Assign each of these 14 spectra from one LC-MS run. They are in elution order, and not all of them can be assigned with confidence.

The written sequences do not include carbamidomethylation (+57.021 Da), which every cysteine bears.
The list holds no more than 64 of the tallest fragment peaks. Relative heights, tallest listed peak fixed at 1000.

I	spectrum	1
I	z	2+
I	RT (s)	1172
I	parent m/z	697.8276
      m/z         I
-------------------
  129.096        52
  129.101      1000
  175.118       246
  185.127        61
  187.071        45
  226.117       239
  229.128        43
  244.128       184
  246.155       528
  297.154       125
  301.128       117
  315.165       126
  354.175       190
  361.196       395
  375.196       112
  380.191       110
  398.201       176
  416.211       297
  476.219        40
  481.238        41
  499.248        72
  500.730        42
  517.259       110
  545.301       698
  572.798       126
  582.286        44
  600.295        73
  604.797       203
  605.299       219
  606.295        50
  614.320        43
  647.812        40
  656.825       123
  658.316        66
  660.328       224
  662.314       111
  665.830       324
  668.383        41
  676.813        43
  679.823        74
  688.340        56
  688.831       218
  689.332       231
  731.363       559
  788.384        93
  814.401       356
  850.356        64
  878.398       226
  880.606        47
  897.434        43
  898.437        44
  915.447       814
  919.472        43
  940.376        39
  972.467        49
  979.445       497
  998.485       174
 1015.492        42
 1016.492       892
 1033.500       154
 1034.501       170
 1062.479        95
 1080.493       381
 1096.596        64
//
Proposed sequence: ADKTTM[Oxidation]AN[Deamidated]GIEAR
Match confidence: 99%
Could also be: none
Protein match: asparagine synthase (glutamine-hydrolyzing) (Fjoh_2252, A5FHP0); Protein positions: 372-384
Fragment annotation:
y1: 175.118
b2: 187.071
y2-17: 229.128
int. DK: 244.128
y2: 246.155
b3-18: 297.154
b3: 315.165
y3: 375.196
b4-18: 398.201
b4: 416.211
b5-18: 499.248
b5: 517.259
y5: 545.301
y11-64(2+): 572.798
b6-64: 600.295
y11(2+): 604.797
y11(2+) M+1: 605.299
y6: 660.328
y12(2+): 662.314
precursor-64(2+): 665.830
y7: 731.363
y8-64: 814.401
b8: 850.356
y8: 878.398
y9-64: 915.447
y9: 979.445
y10-64: 1016.492
y10-18: 1062.479
y10: 1080.493

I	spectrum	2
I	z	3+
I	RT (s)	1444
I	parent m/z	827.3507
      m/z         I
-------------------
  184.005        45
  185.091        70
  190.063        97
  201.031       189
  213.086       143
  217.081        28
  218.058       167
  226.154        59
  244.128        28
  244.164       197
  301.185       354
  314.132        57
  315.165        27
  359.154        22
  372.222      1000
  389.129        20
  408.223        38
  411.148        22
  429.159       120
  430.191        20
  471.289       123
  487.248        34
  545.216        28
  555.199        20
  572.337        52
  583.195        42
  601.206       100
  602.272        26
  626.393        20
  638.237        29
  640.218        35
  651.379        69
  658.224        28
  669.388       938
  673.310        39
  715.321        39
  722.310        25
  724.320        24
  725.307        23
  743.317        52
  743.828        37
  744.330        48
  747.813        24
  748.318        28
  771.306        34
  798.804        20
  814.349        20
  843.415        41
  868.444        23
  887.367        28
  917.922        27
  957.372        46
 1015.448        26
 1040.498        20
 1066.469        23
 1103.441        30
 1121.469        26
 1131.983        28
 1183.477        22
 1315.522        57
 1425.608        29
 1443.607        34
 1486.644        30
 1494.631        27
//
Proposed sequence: no confident match

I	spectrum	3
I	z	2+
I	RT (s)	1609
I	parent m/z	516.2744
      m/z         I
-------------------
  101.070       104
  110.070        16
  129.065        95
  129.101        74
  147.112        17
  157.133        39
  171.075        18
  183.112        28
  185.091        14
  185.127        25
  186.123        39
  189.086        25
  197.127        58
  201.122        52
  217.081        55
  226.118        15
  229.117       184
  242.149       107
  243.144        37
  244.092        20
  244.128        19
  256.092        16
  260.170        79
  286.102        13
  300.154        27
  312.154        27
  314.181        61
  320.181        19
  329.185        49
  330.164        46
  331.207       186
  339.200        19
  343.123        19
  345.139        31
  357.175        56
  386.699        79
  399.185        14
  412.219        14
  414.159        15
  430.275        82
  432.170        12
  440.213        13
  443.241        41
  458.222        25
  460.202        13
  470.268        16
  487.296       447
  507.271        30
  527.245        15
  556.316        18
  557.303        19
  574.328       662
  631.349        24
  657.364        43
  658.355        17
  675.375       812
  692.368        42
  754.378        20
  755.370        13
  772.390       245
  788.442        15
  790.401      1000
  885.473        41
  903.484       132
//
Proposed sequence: GALDTSGVAGR[Dimethyl]
Match confidence: 90%
Could also be: none
Protein match: Small ribosomal subunit protein uS12 (rpsL, A5FMY5); Protein positions: 100-110
Fragment annotation:
a2: 101.070
b2: 129.065
int. AL-28: 157.133
int. TS-18: 171.075
int. AL: 185.127
y1-17: 186.123
int. TS: 189.086
int. LD-28: 201.122
int. DT: 217.081
int. SGV-18: 226.118
int. LD: 229.117
b3: 242.149
y2-17: 243.144
int. SGV: 244.128
y2: 260.170
int. ALD: 300.154
int. LDT-18: 312.154
y3-17: 314.181
y7-18(2+): 329.185
int. LDT: 330.164
y3: 331.207
b4: 357.175
y8-18(2+): 386.699
y4: 430.275
b5-18: 440.213
y9-18(2+): 443.241
b5: 458.222
y5-17: 470.268
y5: 487.296
precursor-18(2+): 507.271
b6-18: 527.245
y6-18: 556.316
y6-17: 557.303
y6: 574.328
y7-18: 657.364
y7-17: 658.355
y7: 675.375
y8: 790.401
y9-18: 885.473
y9: 903.484

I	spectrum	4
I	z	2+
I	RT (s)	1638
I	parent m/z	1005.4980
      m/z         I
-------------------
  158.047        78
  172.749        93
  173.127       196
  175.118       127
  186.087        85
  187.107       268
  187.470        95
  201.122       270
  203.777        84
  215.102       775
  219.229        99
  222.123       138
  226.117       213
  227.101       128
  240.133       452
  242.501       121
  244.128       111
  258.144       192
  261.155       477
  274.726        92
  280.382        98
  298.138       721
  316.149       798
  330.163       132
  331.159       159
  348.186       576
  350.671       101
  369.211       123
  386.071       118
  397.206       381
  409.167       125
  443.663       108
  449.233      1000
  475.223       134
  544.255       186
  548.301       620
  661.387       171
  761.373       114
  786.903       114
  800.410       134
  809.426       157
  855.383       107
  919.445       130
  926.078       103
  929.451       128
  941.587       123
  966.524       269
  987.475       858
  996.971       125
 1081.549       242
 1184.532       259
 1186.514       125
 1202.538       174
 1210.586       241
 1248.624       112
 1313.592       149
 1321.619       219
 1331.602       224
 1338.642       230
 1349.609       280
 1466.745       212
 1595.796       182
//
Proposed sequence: AE[Methyl]TVEKQEDGTFIVTSNK
Match confidence: 90%
Could also be: none
Protein match: Ferredoxin--NADP reductase (Fjoh_1507, A5FJT9); Protein positions: 86-103
Fragment annotation:
int. TV-28: 173.127
a2: 187.107
int. TV: 201.122
b2: 215.102
int. EK-18: 240.133
y2-17: 244.128
int. EK: 258.144
y2: 261.155
b3-18: 298.138
b3: 316.149
int. TVE: 330.163
y3-17: 331.159
y3: 348.186
b4-18: 397.206
y4: 449.233
b5: 544.255
y5: 548.301
y6: 661.387
b7: 800.410
b8: 929.451
y9: 966.524
y10: 1081.549
b11-18: 1184.532
b11: 1202.538
y11: 1210.586
y12-17: 1321.619
b12-18: 1331.602
y12: 1338.642
b12: 1349.609
y13: 1466.745
y14: 1595.796

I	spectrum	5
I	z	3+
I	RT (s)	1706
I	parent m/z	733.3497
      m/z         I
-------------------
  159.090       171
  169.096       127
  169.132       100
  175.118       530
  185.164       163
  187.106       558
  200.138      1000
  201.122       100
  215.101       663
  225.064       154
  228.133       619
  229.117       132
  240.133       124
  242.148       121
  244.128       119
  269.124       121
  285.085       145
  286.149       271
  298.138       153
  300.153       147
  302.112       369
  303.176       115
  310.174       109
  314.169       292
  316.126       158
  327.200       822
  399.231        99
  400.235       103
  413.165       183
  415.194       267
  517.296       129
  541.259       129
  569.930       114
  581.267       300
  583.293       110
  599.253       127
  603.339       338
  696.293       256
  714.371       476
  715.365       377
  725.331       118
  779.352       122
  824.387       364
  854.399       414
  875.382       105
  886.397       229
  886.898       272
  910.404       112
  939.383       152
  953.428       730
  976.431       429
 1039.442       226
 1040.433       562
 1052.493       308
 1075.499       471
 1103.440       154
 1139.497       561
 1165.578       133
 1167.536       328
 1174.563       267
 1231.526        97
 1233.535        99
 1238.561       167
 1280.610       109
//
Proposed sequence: DVVLPAEDKKEEVM[Oxidation]FM[Dioxidation]NR
Match confidence: 35%
Could also be: none
Fragment annotation:
y1: 175.118
a2: 187.106
b2: 215.101
b3: 314.169
y4: 599.253
y14-64(2+): 854.399
y14(2+): 886.397
y14(2+) M+1: 886.898
y7-64: 910.404
y8-64: 1039.442
y8: 1103.440
y9-64: 1167.536
y9: 1231.526

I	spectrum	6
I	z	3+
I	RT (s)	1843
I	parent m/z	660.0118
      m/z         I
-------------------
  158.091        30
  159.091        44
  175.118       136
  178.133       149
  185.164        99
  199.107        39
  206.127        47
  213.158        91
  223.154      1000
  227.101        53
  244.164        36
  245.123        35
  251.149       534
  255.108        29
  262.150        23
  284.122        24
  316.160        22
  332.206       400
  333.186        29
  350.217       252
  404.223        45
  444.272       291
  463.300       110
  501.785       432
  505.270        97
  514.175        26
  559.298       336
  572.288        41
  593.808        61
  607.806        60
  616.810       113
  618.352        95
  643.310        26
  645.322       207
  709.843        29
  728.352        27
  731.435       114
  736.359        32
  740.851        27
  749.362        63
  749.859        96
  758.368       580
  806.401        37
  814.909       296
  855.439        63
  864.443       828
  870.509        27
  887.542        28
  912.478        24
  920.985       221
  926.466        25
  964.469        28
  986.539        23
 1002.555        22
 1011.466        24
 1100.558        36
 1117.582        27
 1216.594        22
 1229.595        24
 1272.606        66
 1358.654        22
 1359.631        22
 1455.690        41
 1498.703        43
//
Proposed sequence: HIVLPEGN[Deamidated]DDRIITAASR
Match confidence: 99%
Could also be: none
Protein match: Phosphate acetyltransferase (Fjoh_3529, A5FE25); Protein positions: 387-404
Fragment annotation:
y1-17: 158.091
y1: 175.118
int. IV-28: 185.164
int. PE-28: 199.107
int. IV: 213.158
a2: 223.154
int. PE: 227.101
y2-17: 245.123
b2: 251.149
y2: 262.150
int. PEG: 284.122
y3-17: 316.160
b3-18: 332.206
y3: 333.186
b3: 350.217
y4: 404.223
y8(2+): 444.272
b4: 463.300
y9(2+): 501.785
y5: 505.270
int. PEGN[Deamidated]D: 514.175
y10(2+): 559.298
y11-18(2+): 607.806
y11(2+): 616.810
y6: 618.352
y12(2+): 645.322
y13(2+): 709.843
y7: 731.435
y14-18(2+): 749.362
y14-17(2+): 749.859
y14(2+): 758.368
y15-17(2+): 806.401
y15(2+): 814.909
y16-18(2+): 855.439
y16(2+): 864.443
y8-17: 870.509
y8: 887.542
y17-17(2+): 912.478
y17(2+): 920.985
y9: 1002.555
y10-17: 1100.558
y10: 1117.582
y12-17: 1272.606
y14-17: 1498.703

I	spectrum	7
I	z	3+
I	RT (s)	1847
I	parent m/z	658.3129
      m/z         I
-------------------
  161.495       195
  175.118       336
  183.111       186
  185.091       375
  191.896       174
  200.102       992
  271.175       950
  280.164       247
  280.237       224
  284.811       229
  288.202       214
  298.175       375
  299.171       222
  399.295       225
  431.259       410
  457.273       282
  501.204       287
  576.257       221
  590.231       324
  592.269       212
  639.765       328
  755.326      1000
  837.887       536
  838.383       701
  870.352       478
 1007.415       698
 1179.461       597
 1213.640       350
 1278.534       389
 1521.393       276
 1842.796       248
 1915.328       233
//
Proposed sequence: AAGVPSIVVGDHN[Deamidated]YGEGSSR
Match confidence: 90%
Could also be: none
Protein match: Aconitate hydratase A (Fjoh_1952, A5FII8); Protein positions: 637-656
Fragment annotation:
y1: 175.118
int. PS: 185.091
b3: 200.102
a4: 271.175
int. PSI-18: 280.164
int. PSI: 298.175
b4: 299.171
y11(2+): 590.231
y6: 592.269
y12(2+): 639.765
y7: 755.326
y16(2+): 837.887
y16(2+) M+1: 838.383
y8: 870.352
y9: 1007.415
y11: 1179.461
y12: 1278.534

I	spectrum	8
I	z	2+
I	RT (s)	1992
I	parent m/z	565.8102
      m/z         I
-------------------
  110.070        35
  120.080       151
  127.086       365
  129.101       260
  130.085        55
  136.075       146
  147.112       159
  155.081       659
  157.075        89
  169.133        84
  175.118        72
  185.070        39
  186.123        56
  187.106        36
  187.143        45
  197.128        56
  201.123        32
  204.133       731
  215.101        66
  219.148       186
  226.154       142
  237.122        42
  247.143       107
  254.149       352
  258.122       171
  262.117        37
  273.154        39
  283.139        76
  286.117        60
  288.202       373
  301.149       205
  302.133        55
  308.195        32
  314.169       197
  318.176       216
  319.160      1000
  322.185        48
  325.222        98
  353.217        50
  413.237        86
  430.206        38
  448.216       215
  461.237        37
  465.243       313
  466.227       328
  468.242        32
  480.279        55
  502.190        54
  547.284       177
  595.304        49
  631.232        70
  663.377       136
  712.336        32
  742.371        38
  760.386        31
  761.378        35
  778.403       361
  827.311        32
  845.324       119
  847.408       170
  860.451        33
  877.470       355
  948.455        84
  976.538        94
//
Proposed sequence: GPVVDVVFNGK
Match confidence: 99%
Could also be: none
Protein match: ATP synthase subunit beta (atpD, A5FLS1); Protein positions: 13-23
Fragment annotation:
imm. F: 120.080
a2: 127.086
y1-18: 129.101
y1-17: 130.085
y1: 147.112
b2: 155.081
int. PV-28: 169.133
y2-18: 186.123
y2-17: 187.106
int. PV: 197.128
y2: 204.133
int. VD: 215.101
int. VF-28: 219.148
a3: 226.154
int. VF: 247.143
b3: 254.149
int. FN: 262.117
y3-17: 301.149
int. VVD: 314.169
y3: 318.176
a4: 325.222
b4: 353.217
int. VVDV: 413.237
y4-17: 448.216
int. DVVF: 461.237
y4: 465.243
b5: 468.242
y5-17: 547.284
y6: 663.377
y7-17: 761.378
y7: 778.403
y8-17: 860.451
y8: 877.470
y9: 976.538

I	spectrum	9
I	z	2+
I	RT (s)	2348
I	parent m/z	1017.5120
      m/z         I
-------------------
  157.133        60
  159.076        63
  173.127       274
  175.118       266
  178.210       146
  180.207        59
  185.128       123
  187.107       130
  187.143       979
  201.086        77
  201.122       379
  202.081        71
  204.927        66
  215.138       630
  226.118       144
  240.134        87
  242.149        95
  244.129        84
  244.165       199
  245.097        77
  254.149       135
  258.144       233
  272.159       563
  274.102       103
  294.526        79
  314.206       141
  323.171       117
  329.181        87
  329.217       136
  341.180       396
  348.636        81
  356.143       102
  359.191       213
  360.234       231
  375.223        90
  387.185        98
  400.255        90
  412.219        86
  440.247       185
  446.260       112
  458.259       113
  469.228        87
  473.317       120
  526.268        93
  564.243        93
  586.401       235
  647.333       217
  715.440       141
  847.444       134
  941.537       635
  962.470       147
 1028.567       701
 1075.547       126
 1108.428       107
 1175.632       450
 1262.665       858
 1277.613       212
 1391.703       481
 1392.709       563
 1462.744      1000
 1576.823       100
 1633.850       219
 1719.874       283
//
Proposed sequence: SLALSADVSDIN[Deamidated]SINSAVEK
Match confidence: 85%
Could also be: none
Protein match: Short-chain dehydrogenase/reductase SDR (Fjoh_5037, A5F9T3); Protein positions: 57-76
Fragment annotation:
a2: 173.127
b2: 201.122
a3: 244.165
b3-18: 254.149
y2-18: 258.144
b3: 272.159
y3: 375.223
y4: 446.260
y6: 647.333
y8: 847.444
y9: 962.470
y10: 1075.547
y12: 1277.613

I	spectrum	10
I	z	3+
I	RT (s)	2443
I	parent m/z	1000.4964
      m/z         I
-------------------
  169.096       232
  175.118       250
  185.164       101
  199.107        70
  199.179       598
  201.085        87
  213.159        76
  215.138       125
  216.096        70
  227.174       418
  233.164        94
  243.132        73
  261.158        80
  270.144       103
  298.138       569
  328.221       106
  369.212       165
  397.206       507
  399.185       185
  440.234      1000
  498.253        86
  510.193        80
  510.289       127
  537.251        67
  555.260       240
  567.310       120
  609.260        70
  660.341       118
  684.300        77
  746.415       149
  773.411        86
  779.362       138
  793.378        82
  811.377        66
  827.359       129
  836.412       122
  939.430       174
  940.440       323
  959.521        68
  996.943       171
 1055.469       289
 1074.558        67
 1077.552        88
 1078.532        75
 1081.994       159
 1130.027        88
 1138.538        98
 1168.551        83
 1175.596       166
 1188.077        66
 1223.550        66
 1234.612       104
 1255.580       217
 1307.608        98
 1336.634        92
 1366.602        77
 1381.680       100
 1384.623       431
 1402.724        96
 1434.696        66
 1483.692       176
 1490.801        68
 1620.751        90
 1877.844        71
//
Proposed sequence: LITPAEVIGINGAEH[Oxidation]VESLDIEENGAHR
Match confidence: 35%
Could also be: none
Fragment annotation:
y1: 175.118
a2: 199.179
b2: 227.174
int. TPA: 270.144
int. PAE: 298.138
b3: 328.221
int. PAEV: 397.206
int. TPAE: 399.185
y4: 440.234
int. PAEVI: 510.289
y5-17: 537.251
int. PAEVIG: 567.310
y14(2+): 811.377
y18(2+): 996.943
y20(2+): 1081.994
y21-17(2+): 1130.027
y21(2+): 1138.538
y22(2+): 1188.077
y11-17: 1223.550
y25(2+): 1336.634
y27-18(2+): 1434.696

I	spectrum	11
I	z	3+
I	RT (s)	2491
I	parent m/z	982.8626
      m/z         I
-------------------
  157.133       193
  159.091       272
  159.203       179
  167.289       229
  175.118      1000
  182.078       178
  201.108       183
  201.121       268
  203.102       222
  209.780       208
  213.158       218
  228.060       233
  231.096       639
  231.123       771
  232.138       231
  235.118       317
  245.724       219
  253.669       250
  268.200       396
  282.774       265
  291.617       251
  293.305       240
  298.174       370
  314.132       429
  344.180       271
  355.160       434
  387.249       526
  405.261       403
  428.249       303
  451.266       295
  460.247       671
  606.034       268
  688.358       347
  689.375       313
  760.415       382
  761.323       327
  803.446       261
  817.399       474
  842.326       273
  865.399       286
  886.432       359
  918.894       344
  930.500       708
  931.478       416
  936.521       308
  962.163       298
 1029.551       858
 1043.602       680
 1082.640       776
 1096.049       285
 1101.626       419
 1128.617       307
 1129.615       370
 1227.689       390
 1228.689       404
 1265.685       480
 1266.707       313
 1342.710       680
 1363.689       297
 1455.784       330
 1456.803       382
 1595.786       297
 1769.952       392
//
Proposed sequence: [Delta:H(2)C(2)]-IKHPSEFVNVGEKLDVVVLELDVEGR
Match confidence: 85%
Could also be: none
Protein match: 30S ribosomal protein S1 (rpsA, A5FG81); Protein positions: 427-452
Fragment annotation:
y1: 175.118
y2: 232.138
b2: 268.200
int. PSE: 314.132
b3-18: 387.249
b3: 405.261
int. GEKL: 428.249
y4: 460.247
y6: 688.358
y7: 817.399
y9: 1029.551
y10: 1128.617
y10 M+1: 1129.615
y11: 1227.689
y11 M+1: 1228.689
y12: 1342.710
b12: 1363.689
y13: 1455.784
y16: 1769.952

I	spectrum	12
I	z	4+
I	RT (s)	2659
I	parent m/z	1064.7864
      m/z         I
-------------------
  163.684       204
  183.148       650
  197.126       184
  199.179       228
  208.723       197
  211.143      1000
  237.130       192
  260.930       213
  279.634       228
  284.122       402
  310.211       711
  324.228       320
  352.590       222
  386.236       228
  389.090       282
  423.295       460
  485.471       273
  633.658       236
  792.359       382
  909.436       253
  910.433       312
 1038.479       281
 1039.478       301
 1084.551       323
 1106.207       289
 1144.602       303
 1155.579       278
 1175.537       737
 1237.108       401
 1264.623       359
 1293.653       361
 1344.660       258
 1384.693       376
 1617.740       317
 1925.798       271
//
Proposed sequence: IPIVVSGFEPADM[Oxidation]VQAIYHTVLQLEQGKHEVENQYTR isolated at M+1
Match confidence: 40%
Could also be: IPIVVSGFEPADM[Oxidation]VQAIYHTVLQ[Deamidated]LEQGKHEVENQYTR 10%
The extra dalton could be deamidation or an isotope peak.
Fragment annotation (top candidate):
a2: 183.148
b2: 211.143
int. PAD: 284.122
int. PIV: 310.211
b3: 324.228
b4: 423.295
y6-18: 792.359
y7: 909.436
y7 M+1: 910.433
y8: 1038.479
y8 M+1: 1039.478
y9: 1175.537
y13: 1617.740

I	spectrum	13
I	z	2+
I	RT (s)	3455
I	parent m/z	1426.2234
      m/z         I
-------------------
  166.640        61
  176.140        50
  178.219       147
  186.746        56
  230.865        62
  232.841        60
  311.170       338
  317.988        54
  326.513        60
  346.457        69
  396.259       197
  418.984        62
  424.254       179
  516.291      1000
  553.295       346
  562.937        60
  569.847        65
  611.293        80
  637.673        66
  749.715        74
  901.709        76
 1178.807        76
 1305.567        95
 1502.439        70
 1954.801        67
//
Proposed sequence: [Delta:H(2)C(2)]-IGNIELPEFPLLLAPM[Oxidation]EDVSDPPFR
Match confidence: 40%
Could also be: none
Fragment annotation:
b3: 311.170
a4: 396.259
b4: 424.254
y4: 516.291
b5: 553.295
y11: 1305.567

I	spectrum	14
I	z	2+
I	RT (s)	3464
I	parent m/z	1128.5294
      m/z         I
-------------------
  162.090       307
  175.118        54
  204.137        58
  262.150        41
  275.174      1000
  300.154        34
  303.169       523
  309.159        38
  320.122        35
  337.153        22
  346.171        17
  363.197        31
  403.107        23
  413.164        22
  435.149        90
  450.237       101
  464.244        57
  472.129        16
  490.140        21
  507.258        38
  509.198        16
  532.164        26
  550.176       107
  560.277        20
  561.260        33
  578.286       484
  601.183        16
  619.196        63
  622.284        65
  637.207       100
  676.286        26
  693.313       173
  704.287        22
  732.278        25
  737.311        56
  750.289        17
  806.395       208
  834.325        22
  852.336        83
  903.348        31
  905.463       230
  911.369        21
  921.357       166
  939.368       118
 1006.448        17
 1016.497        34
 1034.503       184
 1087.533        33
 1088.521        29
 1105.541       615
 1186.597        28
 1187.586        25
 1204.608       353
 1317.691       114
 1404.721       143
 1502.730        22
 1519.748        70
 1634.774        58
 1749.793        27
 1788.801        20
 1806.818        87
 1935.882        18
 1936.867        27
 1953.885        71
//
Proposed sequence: [Delta:H(2)C(2)]-LYFGDDDSLVAEVIDNTTSR
Match confidence: 85%
Could also be: none
Protein match: S-adenosylmethionine:tRNA ribosyltransferase-isomerase (queA, A5FMM5); Protein positions: 110-129
Fragment annotation:
y1: 175.118
y2: 262.150
a2: 275.174
int. VAE: 300.154
b2: 303.169
int. FGD: 320.122
y3-17: 346.171
y3: 363.197
int. GDDD: 403.107
int. FGDD: 435.149
b3: 450.237
y4: 464.244
b4: 507.258
y5-18: 560.277
y5-17: 561.260
y5: 578.286
b5: 622.284
y6-17: 676.286
y6: 693.313
b6: 737.311
y7: 806.395
b7-18: 834.325
b7: 852.336
y8: 905.463
a8: 911.369
b8-18: 921.357
b8: 939.368
y9-18: 1016.497
y9: 1034.503
y10-18: 1087.533
y10-17: 1088.521
y10: 1105.541
y11-18: 1186.597
y11-17: 1187.586
y11: 1204.608
y12: 1317.691
y13: 1404.721
y14-17: 1502.730
y14: 1519.748
y15: 1634.774
y16: 1749.793
y17-18: 1788.801
y17: 1806.818
y18-18: 1935.882
y18-17: 1936.867
y18: 1953.885

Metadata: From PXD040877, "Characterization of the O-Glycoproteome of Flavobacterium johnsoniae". Sample species: Flavobacterium johnsoniae UW101. Experimental condition: strain: UW101; material: soluble fraction; extract: SDS-PAGE gel bands, trypsin digest. Cleaved with trypsin. Measured on Orbitrap Fusion Lumos.